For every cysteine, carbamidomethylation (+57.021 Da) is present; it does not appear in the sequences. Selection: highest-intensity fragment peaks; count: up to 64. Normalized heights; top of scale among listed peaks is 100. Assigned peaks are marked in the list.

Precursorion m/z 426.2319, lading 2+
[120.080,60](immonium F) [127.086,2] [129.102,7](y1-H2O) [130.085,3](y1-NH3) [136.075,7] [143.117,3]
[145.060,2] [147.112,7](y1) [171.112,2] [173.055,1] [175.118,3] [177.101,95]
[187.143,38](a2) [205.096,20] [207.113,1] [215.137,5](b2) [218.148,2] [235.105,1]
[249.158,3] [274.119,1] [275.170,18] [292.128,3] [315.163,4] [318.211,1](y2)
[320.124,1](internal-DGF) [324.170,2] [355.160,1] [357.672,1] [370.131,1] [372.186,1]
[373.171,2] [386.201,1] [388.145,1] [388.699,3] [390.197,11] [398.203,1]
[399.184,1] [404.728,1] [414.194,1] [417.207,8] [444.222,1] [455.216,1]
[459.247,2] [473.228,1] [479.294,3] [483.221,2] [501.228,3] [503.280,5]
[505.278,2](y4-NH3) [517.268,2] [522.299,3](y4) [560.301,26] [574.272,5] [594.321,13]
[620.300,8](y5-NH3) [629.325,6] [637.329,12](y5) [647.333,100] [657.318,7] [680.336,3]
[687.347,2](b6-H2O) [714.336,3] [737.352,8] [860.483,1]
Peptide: TLDGFK(carb)K
Certainty: 60%

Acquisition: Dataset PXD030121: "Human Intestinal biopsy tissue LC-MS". The sample was obtained from Homo sapiens. Peptides were generated by digestion with trypsin. Instrument used: Orbitrap Exploris 480. Fragmentation used: HCD.